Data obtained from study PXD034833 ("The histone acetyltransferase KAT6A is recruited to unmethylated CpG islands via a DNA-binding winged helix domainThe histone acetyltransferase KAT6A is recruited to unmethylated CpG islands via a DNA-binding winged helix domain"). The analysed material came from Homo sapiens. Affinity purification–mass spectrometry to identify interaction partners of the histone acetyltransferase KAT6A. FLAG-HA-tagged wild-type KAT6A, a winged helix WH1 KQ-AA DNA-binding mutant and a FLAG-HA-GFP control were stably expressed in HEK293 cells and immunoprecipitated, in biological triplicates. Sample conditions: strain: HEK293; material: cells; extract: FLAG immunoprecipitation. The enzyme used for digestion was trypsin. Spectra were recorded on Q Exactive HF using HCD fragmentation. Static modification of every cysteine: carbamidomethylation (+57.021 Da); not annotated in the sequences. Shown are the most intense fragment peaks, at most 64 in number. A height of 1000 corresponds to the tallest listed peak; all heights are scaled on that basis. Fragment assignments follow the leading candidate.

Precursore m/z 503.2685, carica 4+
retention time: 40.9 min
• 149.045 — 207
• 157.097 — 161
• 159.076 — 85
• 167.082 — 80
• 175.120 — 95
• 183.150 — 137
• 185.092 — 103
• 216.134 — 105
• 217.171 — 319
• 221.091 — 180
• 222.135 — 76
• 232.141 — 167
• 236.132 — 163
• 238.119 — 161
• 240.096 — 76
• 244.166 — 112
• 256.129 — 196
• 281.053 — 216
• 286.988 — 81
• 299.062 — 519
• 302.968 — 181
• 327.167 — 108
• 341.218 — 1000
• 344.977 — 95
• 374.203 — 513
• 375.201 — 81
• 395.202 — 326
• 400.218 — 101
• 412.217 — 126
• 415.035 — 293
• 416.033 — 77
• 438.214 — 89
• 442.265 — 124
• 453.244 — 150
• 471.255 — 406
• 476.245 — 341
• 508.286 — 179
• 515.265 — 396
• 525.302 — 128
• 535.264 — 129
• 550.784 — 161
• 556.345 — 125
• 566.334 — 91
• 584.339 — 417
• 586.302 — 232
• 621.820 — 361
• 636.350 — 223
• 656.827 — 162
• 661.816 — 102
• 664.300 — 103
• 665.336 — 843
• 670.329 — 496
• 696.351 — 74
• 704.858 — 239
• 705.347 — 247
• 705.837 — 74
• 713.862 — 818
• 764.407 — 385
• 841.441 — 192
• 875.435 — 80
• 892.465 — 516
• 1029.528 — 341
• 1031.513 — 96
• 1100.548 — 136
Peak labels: [(175.120, "y1"), (232.141, "y2"), (395.202, "y3"), (508.286, "y4"), (636.350, "y5"), (764.407, "y6"), (892.465, "y7"), (1029.528, "y8"), (515.265, "y8++"), (1100.548, "y9"), (550.784, "y9++"), (586.302, "y10++"), (621.820, "y11++"), (665.336, "y12++"), (713.862, "y13++"), (476.245, "y13+++"), (216.134, "b2"), (374.203, "b4"), (471.255, "b5"), (236.132, "b5++"), (584.339, "b6"), (875.435, "y7-NH3"), (656.827, "y12-NH3++"), (704.858, "y13-H2O++"), (705.347, "y13-NH3++"), (453.244, "b5-H2O"), (566.334, "b6-H2O"), (556.345, "a6"), (157.097, "internal PS-CO"), (159.076, "internal SA"), (167.082, "internal PS-H2O"), (185.092, "internal PS"), (221.091, "internal YG"), (238.119, "internal SAP-H2O"), (256.129, "internal SAP"), (327.167, "internal PSAA"), (535.264, "internal PSAAAH")]
Assignment: SKSAPLPSAAAHQQQLYGR
Certainty: 99%
PTMs: none; Chemical formula: C87H140N28O27; Calculated monoisotopic mass: 2009.0443 Da; Precursor error: +0.3 ppm; Explained intensity: 65%; Order not shown by the fragments: S1-K2, S3-A4